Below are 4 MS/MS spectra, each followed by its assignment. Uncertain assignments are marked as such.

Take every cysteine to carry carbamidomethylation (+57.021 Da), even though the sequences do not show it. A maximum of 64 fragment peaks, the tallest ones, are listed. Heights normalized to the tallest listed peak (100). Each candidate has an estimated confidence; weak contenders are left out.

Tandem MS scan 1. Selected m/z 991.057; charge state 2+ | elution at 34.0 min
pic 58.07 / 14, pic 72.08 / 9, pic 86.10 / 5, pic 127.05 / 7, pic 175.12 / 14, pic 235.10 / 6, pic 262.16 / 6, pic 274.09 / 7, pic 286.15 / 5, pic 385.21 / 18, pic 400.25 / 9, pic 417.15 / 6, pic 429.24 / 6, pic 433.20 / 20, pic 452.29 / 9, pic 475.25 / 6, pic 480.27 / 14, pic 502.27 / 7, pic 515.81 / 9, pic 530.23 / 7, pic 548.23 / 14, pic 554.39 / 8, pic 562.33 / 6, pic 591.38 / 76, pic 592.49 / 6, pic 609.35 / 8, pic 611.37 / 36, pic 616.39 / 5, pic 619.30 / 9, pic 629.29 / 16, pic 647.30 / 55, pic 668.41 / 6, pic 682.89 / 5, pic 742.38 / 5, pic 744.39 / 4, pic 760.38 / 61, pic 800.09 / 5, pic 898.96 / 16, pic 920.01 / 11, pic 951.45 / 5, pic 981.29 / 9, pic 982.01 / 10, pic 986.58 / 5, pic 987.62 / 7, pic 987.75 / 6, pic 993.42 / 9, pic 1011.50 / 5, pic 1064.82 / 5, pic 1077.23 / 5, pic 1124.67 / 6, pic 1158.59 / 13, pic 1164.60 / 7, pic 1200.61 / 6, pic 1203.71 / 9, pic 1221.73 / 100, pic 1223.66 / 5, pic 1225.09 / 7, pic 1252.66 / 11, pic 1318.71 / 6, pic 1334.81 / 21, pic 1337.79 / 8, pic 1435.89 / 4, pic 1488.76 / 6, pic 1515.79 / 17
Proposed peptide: N[Deamidated]FLGDVIPPGITIVAQAVR
ID confidence: very likely
Next best: none in contention
Modifications: deamidation on N1
Observed mass: 1980.099 Da
Ion assignments: y1 = 175.12; y11 = 1124.67; y12 = 1221.73; y12++ = 611.37; y13 = 1334.81; b4 = 433.20; b5 = 548.23; b6 = 647.30; b7 = 760.38; b10 = 1011.50; y12-H2O = 1203.71; b5-H2O = 530.23; b6-H2O = 629.29; b7-H2O = 742.38; a2 = 235.10; a6 = 619.30; internal-LGDV = 385.21; Imm-V = 72.08; Imm-L/I = 86.10

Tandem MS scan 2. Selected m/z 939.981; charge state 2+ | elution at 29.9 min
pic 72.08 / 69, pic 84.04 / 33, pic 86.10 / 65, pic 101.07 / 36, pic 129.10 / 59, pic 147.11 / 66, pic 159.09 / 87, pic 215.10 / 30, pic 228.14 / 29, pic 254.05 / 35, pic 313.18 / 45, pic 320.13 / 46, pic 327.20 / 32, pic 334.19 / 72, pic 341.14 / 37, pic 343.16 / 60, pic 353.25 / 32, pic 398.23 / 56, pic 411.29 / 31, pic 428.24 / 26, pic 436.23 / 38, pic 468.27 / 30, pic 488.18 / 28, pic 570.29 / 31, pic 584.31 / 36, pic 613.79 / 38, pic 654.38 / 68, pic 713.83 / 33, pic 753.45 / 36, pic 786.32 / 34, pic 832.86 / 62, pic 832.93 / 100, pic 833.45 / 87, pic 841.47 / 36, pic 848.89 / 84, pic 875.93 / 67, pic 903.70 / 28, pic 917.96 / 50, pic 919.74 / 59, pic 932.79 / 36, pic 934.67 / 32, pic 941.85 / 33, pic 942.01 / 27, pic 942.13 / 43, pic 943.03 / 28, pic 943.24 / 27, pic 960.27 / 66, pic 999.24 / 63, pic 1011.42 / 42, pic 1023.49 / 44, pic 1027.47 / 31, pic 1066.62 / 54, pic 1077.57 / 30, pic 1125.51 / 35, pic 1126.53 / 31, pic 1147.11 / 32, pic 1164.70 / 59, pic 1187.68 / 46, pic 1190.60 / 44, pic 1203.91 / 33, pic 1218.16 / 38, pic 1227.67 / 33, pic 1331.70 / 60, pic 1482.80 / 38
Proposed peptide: VDVQLVVVQLAETNWK and a calcium ion in place of two protons (+37.947 Da), position not fixed by the fragments
ID confidence: very likely
Next best: none in contention
Observed mass: 1877.947 Da
Ion assignments: y1 = 147.11; y6 = 786.32; y8 = 1027.47; y9 = 1126.53; y14++ = 832.93; b6 = 654.38; b7 = 753.45; b11 = 1164.70; b12 = 1331.70; y1-H2O = 129.10; internal-VVQ = 327.20; Imm-V = 72.08; Imm-L/I = 86.10; Imm-W = 159.09

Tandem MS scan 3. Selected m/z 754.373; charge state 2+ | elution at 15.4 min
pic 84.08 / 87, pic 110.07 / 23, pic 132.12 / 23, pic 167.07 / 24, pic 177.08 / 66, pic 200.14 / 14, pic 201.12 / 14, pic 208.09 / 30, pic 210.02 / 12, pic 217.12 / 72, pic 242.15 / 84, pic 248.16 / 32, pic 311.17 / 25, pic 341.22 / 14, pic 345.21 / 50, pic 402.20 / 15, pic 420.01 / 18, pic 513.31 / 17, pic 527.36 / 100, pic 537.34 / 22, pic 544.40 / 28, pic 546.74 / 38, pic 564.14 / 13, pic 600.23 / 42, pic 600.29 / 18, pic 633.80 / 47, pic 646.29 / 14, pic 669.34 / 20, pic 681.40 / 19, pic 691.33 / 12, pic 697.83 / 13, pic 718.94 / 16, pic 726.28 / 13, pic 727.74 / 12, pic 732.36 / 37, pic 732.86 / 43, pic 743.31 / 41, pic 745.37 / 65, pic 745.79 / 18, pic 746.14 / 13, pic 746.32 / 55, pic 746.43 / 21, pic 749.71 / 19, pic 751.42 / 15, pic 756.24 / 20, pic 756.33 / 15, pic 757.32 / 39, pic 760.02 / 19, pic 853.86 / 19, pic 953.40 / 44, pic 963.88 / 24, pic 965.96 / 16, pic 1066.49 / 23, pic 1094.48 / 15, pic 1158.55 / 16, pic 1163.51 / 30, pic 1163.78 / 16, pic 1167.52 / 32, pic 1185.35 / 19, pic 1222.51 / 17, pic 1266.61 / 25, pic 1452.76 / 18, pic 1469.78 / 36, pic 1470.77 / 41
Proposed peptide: IQVTIQAGDQAPTK with a calcium ion in place of two protons (+37.947 Da) (unlocalised)
ID confidence: very likely
Next best: none in contention
Observed mass: 1506.731 Da
Ion assignments: y2 = 248.16; y3 = 345.21; y9 = 953.40; y10 = 1066.49; y11 = 1167.52; y12 = 1266.61; y12++ = 633.80; y13++ = 697.83; b2 = 242.15; b3 = 341.22; b5-H2O = 537.34; prec-H2O++ = 745.37

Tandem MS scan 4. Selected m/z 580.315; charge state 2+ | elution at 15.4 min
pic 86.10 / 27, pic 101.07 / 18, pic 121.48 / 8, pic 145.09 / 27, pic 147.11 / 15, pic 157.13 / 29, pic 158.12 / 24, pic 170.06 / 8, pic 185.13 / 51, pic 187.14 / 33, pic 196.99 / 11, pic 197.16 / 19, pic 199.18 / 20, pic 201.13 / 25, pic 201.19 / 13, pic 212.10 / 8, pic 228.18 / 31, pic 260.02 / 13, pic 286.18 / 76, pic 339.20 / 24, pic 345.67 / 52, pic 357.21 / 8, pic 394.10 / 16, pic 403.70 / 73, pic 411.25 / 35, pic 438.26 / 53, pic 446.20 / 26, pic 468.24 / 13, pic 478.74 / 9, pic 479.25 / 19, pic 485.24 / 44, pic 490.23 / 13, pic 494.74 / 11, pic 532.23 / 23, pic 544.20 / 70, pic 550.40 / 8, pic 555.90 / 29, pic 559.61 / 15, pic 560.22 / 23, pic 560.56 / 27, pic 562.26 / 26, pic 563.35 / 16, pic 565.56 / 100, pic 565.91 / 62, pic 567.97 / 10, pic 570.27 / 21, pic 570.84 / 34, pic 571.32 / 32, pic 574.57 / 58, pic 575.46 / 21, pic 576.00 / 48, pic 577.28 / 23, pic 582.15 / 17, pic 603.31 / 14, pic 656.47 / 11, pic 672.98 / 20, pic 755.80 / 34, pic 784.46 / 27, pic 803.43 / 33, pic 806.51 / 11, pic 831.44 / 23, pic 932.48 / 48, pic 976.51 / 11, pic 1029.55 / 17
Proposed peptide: LATALSLNNN[Deamidated]K
ID confidence: toss-up
Next best: LATALSLN[Deamidated]NNK, long shot; LATALSLNN[Deamidated]NK, long shot
Observed mass: 1158.615 Da
Ion assignments, taking the likeliest candidate: y1 = 147.11; y4 = 490.23; y5 = 603.31; y6++ = 345.67; y7 = 803.43; b2 = 185.13; b3 = 286.18; b4 = 357.21; b8 = 784.46; y9-H2O++ = 479.25; b4-H2O = 339.20; a2 = 157.13; prec-H2O++ = 571.32; Imm-L/I = 86.10

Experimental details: The digest was prepared with trypsin. Ion dissociation was performed by CID.